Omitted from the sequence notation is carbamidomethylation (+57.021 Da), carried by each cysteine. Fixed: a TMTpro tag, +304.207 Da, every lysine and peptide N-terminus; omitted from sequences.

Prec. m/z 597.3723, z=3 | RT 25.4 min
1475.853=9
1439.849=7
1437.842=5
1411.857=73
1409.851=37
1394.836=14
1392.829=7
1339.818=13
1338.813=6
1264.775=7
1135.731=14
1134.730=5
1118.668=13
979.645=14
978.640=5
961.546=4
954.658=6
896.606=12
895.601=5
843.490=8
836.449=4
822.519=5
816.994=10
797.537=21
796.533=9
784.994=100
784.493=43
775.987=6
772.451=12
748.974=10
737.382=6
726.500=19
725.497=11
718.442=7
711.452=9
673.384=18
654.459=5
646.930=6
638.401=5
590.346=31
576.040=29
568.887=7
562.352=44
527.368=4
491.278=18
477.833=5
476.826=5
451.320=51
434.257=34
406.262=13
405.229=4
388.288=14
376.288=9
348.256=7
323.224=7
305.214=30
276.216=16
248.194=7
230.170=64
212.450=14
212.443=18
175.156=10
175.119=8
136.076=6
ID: EGVM[Oxidation]VAKK - 99%
PTMs: oxidation on M4
Calculated monoisotopic mass: 1789.0953 Da
Precursor mass error: -0.1 ppm
Explained intensity: 32%
Bond coverage: 6 of 7
Measured neutral mass: 1789.095 Da
Order taken from the database: A6-K7
Peak labels: y1 = 451.320, a3 = 562.352, b1 = 434.257, b3 = 590.346, tag ion = 305.214, prec-64^3 = 576.040, b2 = 491.278, b4-64 = 673.384, y7-17 = 1339.818, a1 = 406.262, b5-64 = 772.451, b6-64 = 843.490, y3 = 954.658, b4 = 737.382, y3^2 = 477.833, b5 = 836.449, y4^2 = 527.368

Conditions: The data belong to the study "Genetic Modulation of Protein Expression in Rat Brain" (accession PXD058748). The material is from Rattus norvegicus. Experimental condition: material: whole brain. The protease used was trypsin. How were the spectra acquired? On Orbitrap Fusion, using HCD.